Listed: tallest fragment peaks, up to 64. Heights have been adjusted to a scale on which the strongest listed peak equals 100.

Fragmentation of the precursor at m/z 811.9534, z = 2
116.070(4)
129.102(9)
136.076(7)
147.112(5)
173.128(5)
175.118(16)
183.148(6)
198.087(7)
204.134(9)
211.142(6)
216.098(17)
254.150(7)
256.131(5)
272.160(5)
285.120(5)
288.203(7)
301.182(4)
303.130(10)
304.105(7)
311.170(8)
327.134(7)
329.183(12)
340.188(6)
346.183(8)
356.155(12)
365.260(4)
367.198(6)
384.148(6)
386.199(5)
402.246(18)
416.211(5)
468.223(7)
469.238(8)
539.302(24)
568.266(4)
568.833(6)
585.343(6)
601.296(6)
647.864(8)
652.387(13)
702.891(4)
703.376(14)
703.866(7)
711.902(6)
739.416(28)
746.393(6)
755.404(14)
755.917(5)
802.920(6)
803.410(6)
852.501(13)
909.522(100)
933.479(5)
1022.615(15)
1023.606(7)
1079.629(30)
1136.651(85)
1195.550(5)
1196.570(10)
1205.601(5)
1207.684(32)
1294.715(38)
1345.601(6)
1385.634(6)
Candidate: ISQSAGGIGLSIHNIR (0.99)
PTMs: none; Formula: C69H119N23O22; Precursor mass error: +1.4 ppm; Share of listed intensity explained: 73%; Bonds covered: 15 of 15; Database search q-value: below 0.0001; Stretches of unproven order: none
What each peak is: 175.12 = y1, 288.20 = y2, 402.25 = y3, 539.30 = y4, 652.39 = y5, 739.42 = y6, 852.50 = y7, 909.52 = y8, 1022.62 = y9, 1079.63 = y10, 1136.65 = y11, 568.83 = y11++, 1207.68 = y12, 1294.72 = y13, 647.86 = y13++, 711.90 = y14++, 755.40 = y15++, 329.18 = b3, 416.21 = b4, 601.30 = b7, 702.89 = y14-H2O++, 703.38 = y14-NH3++, 746.39 = y15-H2O++, 311.17 = b3-H2O, 469.24 = b5-H2O, 173.13 = a2, 301.18 = a3, 198.09 = int SQ-H2O, 216.10 = int SQ, 285.12 = int SQS-H2O, 303.13 = int SQS

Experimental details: The biological material was derived from Maribacter sp. MAR_2009_72. Recorded for this sample: strain: MAR_2009_72 (DSM 29384); material: cells; medium: HaHa_100V with 0.3 g/L casamino acids; treatment: galactose; dose: 2 g/L; time: harvest at OD600 0.25. Digest: trypsin. The measurements used Q Exactive HF as the mass spectrometer and HCD for fragmentation.